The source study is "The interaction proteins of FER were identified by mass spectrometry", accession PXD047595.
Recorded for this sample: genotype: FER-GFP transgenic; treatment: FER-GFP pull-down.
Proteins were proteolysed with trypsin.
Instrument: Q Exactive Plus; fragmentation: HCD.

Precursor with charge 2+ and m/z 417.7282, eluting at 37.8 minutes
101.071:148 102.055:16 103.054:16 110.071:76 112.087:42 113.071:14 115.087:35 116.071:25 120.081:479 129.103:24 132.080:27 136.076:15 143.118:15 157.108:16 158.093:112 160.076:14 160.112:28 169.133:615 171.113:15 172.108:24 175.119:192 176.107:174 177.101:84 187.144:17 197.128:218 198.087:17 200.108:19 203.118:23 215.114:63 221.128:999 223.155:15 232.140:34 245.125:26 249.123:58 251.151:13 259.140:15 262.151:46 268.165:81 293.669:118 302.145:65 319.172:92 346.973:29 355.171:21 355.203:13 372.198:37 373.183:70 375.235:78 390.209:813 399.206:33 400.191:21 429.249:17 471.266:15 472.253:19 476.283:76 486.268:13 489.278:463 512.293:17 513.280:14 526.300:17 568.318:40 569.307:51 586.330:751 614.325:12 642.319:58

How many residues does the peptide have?
It has 8 residues.

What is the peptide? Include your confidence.
TFPVASGR, high

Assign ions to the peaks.
112.087 (Imm-R-NH3) | 120.081 (Imm-F) | 143.118 (internal-VA-CO) | 157.108 (y1-H2O) | 158.093 (y1-NH3) | 169.133 (internal-PV-CO) | 171.113 (internal-VA) | 175.119 (y1) | 197.128 (internal-PV) | 215.114 (y2-NH3) | 221.128 (a2) | 232.140 (y2) | 249.123 (b2) | 268.165 (internal-PVA) | 293.669 (y6^2+) | 302.145 (y3-NH3) | 319.172 (y3) | 372.198 (y4-H2O) | 373.183 (y4-NH3) | 390.209 (y4) | 471.266 (y5-H2O) | 472.253 (y5-NH3) | 489.278 (y5) | 568.318 (y6-H2O) | 569.307 (y6-NH3) | 586.330 (y6) | 642.319 (b7-H2O)

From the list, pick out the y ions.
y1, y2, y3, y4, y5 and y6.

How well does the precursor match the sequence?
The calculated m/z is 417.7271, so the error is +2.7 ppm.

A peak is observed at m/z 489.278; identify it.
That peak, m/z 489.278, is y5: the last 5 residues (VASGR), charge 1+.

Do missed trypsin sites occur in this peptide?
Missed cleavages: none.